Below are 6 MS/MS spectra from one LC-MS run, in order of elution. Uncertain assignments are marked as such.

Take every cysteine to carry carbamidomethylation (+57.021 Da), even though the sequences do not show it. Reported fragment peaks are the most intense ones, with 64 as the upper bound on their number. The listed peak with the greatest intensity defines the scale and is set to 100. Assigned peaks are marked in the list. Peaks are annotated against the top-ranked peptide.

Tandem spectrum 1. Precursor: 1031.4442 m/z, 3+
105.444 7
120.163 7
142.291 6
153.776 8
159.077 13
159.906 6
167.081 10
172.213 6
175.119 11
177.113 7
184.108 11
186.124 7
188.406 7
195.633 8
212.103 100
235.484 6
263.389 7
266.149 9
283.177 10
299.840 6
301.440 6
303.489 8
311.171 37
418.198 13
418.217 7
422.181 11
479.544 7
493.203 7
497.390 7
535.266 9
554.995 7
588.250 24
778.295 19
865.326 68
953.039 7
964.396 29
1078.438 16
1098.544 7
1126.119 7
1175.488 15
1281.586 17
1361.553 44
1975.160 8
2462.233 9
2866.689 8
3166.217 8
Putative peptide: no peptide assigned

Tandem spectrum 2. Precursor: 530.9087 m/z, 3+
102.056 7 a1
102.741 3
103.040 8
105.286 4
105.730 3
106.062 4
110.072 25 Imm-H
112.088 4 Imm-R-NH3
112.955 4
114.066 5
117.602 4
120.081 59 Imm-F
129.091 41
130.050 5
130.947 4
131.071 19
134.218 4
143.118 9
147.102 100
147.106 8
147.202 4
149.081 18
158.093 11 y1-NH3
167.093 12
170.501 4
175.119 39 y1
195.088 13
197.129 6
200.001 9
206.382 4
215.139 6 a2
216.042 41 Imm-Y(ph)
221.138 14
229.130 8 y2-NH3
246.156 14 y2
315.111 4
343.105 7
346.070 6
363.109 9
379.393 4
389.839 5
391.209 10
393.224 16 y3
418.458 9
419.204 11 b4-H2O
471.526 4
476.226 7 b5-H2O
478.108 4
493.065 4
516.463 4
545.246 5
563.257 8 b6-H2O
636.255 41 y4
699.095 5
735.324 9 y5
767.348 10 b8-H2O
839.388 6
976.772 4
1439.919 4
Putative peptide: EIGHGSFGAVY[Phospho]FAR
Confidence in the match: 0.90
Error: +0.9 ppm | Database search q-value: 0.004

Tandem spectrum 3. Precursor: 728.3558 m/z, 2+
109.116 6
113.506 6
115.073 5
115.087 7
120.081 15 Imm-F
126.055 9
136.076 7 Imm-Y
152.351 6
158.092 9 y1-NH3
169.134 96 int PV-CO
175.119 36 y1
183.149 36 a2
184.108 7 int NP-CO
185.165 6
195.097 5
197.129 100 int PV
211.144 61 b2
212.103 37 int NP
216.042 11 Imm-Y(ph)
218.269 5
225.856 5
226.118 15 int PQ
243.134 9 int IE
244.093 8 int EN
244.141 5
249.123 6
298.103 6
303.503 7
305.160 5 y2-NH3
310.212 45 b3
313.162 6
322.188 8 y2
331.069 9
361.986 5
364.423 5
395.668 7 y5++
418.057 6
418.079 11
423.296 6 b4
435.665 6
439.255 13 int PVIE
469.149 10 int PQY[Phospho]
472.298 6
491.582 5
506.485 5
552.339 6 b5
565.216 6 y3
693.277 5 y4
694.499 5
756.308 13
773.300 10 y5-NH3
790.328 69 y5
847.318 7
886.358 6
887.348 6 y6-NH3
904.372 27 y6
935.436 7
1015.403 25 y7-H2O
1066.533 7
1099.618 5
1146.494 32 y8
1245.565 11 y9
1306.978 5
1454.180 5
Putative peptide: IPVIENPQY[Phospho]FR
Confidence in the match: 0.99
Error: +0.8 ppm | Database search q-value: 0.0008

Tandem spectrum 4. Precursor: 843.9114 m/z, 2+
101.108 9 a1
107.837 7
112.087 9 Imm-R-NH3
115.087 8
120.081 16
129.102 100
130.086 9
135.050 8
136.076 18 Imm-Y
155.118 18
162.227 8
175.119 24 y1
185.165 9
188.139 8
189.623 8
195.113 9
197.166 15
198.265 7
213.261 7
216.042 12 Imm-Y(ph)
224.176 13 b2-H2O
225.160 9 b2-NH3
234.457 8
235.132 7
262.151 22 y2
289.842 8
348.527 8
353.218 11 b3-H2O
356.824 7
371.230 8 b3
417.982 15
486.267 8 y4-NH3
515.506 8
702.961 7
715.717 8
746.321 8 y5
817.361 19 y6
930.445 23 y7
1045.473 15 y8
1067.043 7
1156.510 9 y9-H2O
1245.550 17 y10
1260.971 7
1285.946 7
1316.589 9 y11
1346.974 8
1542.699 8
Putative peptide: KLEAAEDIAY[Phospho]QLSR
Confidence in the match: 0.99
Error: +3.4 ppm | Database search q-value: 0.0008

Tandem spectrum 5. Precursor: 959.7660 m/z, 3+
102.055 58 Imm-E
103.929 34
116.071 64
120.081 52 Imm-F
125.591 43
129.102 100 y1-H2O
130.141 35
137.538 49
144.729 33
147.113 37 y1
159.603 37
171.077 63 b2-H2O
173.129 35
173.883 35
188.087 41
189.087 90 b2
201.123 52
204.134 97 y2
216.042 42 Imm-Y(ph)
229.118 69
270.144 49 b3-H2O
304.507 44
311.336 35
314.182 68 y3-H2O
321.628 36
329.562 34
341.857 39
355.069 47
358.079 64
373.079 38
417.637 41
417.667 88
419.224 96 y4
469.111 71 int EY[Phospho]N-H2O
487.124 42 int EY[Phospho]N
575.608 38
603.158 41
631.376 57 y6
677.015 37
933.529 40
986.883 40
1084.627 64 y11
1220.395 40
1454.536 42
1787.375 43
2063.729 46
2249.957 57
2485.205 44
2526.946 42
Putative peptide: STVEY[Phospho]NIFEGM[Oxidation]ECHGSPLVVISQGK
Confidence in the match: 0.80

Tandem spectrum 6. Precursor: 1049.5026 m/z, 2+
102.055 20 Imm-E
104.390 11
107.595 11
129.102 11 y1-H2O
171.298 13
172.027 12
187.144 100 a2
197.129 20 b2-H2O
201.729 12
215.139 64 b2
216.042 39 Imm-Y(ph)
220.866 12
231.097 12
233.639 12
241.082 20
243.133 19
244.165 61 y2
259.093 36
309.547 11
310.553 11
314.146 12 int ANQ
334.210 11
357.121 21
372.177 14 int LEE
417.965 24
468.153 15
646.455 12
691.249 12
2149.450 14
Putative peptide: TLEELY[Phospho]LDANQIEELPK
Confidence in the match: 0.60

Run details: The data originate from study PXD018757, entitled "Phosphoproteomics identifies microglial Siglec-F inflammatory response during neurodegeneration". The origin of the sample is Mus musculus. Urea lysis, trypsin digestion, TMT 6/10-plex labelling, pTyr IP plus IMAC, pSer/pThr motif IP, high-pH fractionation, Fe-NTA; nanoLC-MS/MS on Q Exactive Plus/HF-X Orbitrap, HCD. Conditions of this sample: method: TMT labelled, phosphopeptide enrichment, LC-MS/MS; extract: phosphotyrosine enrichment. Proteolysis: trypsin. Fragmentation technique: HCD.